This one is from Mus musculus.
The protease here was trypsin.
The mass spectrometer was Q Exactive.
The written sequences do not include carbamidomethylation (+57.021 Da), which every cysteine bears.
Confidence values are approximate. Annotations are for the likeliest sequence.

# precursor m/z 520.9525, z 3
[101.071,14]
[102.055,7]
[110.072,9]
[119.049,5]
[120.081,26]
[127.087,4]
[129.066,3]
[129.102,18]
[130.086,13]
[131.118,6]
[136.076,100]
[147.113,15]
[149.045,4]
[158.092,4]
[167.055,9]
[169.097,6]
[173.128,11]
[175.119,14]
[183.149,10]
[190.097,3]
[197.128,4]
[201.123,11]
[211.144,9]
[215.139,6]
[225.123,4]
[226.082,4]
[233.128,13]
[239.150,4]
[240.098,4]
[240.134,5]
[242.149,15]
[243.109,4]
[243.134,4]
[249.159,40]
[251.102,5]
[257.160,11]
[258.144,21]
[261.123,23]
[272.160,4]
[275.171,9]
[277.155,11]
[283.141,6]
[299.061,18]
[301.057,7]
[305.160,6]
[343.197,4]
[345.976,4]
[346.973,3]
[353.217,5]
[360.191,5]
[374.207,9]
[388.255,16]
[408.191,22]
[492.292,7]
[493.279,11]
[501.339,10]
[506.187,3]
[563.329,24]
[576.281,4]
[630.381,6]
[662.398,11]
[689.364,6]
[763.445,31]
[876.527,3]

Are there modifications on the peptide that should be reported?
No, none to report.

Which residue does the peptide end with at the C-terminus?
Lysine (K).

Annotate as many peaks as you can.
* 101.071 = immonium Q
* 102.055 = immonium E
* 120.081 = immonium F
* 129.102 = y1-H2O
* 130.086 = y1-NH3
* 136.076 = immonium Y
* 147.113 = y1
* 183.149 = a2
* 211.144 = b2
* 257.160 = y2-H2O
* 258.144 = y2-NH3
* 275.171 = y2
* 283.141 = PAN internal
* 374.207 = b3
* 388.255 = y3
* 408.191 = PYF internal
* 501.339 = y4
* 576.281 = PYFPA internal
* 630.381 = y5
* 689.364 = b6

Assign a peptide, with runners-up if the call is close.
IPYFPANQEILQK (confidence 0.99)
Likely co-fragmented peptide: YLTVAAVFR (2+, m/z 520.30): y1 175.119, b2 277.155, y4 492.292, y5 563.329, y6 662.398, y7 763.445, y8 876.527